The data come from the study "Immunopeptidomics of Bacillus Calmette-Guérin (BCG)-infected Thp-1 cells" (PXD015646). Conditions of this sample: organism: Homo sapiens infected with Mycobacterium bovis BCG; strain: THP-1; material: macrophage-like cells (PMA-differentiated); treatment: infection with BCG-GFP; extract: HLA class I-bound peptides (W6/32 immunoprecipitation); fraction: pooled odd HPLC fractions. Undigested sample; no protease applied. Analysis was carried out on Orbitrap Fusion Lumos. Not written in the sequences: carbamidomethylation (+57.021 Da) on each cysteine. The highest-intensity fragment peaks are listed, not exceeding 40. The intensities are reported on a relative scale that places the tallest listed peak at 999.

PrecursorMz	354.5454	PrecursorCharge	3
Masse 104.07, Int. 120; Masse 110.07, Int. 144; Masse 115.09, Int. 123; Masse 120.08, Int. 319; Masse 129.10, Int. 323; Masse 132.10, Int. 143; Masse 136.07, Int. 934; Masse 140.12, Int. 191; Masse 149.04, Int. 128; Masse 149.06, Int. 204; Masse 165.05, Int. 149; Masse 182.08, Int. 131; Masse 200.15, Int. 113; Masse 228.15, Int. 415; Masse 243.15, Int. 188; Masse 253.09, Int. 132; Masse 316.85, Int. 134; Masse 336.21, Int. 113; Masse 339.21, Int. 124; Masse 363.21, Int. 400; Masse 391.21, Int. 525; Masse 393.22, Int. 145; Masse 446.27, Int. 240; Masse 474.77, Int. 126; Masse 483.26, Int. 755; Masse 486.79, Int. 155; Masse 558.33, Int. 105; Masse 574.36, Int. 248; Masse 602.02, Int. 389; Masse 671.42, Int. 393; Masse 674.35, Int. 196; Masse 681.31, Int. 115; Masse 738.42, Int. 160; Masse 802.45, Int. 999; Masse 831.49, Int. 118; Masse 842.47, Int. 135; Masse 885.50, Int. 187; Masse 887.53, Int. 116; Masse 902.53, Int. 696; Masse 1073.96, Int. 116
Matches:
#1 RAYPKRSAL	confident
Mods: none
Theoretical neutral mass: 1060.6142 Da
Error: +0.2 ppm
Bond coverage: 5 of 8
Source protein: Protein DOP1B (DOP1B, Q9Y3R5)
Observed mass: 1060.614 Da
Residues whose order the peaks leave open: R1-A2, R6-A8
Assigned peaks: 132.10 is y(1)+ +L; 446.27 is y(4)+ +RSA; 574.36 is y(5)+ +K; 671.42 is y(6)+ +P; 336.21 is y(6)++; 228.15 is b(2)+ +RA; 391.21 is b(3)+ +Y; 842.47 is b(7)-NH3+; 200.15 is a(2)+; 363.21 is a(3)+; 136.07 is imm Y